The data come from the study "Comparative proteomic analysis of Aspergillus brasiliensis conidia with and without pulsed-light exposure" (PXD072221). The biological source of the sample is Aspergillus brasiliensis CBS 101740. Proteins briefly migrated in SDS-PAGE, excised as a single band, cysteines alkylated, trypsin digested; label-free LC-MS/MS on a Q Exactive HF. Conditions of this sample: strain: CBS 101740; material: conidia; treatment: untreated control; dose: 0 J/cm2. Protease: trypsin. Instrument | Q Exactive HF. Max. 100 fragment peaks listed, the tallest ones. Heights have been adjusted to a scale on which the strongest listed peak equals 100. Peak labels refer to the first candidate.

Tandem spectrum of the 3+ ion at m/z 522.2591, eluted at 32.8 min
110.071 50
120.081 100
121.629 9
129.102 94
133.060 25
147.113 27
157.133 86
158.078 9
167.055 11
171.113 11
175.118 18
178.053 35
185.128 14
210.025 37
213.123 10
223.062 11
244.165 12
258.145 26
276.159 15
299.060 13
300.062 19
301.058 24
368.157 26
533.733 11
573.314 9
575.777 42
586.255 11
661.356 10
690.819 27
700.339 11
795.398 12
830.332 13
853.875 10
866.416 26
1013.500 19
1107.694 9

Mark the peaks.
147.113 = y1+, 276.159 = y2+, 795.398 = y6+, 866.416 = y7+, 1013.500 = y8+, 575.777 = y9++, 690.819 = y11++, 185.128 = b2+, 129.102 = y1-H2O+, 258.145 = y2-H2O+, 157.133 = a2+, 368.157 = int. TEH, 110.071 = imm(H), 120.081 = imm(F)

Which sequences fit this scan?
ALTEHFADEFKEK, high

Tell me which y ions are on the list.
y1, y2, y6, y7, y8, y9 and y11.

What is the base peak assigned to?
That peak, m/z 120.081, is imm(F): the immonium ion of phenylalanine.